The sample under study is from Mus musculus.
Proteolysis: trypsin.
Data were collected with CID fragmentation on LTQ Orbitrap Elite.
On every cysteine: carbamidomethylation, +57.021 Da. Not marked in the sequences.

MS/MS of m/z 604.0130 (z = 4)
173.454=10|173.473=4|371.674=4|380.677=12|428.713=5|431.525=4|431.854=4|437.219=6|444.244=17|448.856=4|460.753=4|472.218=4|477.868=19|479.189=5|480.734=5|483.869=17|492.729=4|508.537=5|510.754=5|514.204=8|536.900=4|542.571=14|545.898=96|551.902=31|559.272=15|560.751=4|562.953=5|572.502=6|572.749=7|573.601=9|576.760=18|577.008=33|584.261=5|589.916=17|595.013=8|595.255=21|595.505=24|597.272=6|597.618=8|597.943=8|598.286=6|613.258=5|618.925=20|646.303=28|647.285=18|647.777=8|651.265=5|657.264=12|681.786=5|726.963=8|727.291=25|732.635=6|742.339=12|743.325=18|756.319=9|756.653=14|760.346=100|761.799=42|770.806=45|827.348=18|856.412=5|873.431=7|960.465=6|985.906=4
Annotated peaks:
y_7	760.346
b_14(2+)	770.806
b_14-H2O(2+)	761.799
b_15(3+)	551.902
y_6	646.303
b_13(2+)	727.291
b_17(3+)	618.925
y_7-NH3	743.325
b_15(2+)	827.348
b_16(3+)	589.916
y_4	444.244
y_5	559.272
b_21(3+) M+1	756.653
y_7(2+)	380.677
y_7-H2O	742.339
b_18(3+)	657.264
b_21(3+)	756.319
b_14(3+)	514.204
y_8	873.431
y_8(2+)	437.219
b_20(3+)	732.635
y_9	960.465
y_9(2+)	480.734
y_8-NH3	856.412
b_12(3+)	431.854
y_7-H2O(2+)	371.674
y_9-NH3(2+)	472.218
y_10(2+)	560.751
ID: LRNAPHGDDDDSCSINSDPEAK
P(correct): 90%
Calculated monoisotopic mass: 2412.0248 Da
Precursor mass error: -0.8 ppm
From protein: Amyloid beta precursor protein binding family B member 2 (Apbb2, Q9DBR4)
Protein positions: 396-417
Measured neutral mass: 2412.023 Da